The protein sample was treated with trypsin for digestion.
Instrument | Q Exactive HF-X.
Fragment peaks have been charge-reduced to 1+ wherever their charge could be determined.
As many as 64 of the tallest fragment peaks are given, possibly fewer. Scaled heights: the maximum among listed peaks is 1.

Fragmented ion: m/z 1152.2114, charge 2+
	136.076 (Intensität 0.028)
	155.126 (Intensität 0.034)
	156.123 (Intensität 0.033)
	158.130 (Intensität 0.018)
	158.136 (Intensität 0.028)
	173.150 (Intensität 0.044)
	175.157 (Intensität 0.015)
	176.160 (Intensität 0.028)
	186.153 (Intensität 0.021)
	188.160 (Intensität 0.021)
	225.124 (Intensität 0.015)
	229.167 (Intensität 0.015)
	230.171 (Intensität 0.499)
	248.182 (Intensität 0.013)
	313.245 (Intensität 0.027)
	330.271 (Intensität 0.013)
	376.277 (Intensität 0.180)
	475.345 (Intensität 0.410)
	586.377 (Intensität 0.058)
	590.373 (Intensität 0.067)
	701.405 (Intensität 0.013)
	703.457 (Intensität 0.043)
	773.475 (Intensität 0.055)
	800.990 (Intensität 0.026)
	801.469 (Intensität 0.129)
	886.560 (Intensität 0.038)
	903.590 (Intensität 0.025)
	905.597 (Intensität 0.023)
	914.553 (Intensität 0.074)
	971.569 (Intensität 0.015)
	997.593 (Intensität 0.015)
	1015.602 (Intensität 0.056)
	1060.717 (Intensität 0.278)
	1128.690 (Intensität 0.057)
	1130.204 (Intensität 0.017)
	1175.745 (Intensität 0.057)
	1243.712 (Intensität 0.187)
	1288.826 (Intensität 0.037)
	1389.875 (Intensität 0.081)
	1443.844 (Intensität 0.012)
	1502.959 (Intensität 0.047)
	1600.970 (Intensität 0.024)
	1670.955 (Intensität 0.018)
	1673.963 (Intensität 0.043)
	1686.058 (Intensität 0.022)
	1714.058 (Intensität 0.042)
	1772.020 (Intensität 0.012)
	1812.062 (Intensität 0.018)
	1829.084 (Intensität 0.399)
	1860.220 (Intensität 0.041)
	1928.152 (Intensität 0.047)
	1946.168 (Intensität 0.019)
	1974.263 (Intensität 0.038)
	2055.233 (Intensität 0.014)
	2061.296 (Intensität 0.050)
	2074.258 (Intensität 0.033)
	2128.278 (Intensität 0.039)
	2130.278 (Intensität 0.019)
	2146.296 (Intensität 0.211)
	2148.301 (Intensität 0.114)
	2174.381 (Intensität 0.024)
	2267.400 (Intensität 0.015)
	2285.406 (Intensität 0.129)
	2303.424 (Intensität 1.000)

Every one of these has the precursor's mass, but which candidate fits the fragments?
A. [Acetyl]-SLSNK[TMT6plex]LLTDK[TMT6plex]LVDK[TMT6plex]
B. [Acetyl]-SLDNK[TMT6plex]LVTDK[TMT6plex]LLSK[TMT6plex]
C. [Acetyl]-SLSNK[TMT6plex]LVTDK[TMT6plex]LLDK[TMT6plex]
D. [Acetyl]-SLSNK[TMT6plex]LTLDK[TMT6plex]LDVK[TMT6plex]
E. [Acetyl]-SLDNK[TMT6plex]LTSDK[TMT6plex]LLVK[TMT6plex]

[Acetyl]-SLSNK[TMT6plex]LTLDK[TMT6plex]LDVK[TMT6plex] (D). Matching b and y ions: 19 for A, 4 for B, 10 for C, 23 for D and 6 for E.

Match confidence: 99%
Peak identities:
2303.424 prec
230.171 tag ion
475.345 y2
1829.084 b12
1060.717 y5
1243.712 b9
376.277 y1
801.469 b5
1389.875 y8
914.553 b6
590.373 y3
586.377 internal-LDK[TMT6plex]
1128.690 b8
1175.745 y6
1015.602 b7
773.475 a5
2061.296 y12
1928.152 b13
1502.959 y9
703.457 y4
1714.058 b11
1860.220 y10
886.560 a6
1974.263 y11
1288.826 y7
800.990 b10++
2174.381 y13
1600.970 b10
1686.058 a11
1812.062 b12-NH3
997.593 b7-H2O
225.124 b2-H2O
701.405 internal-DK[TMT6plex]LD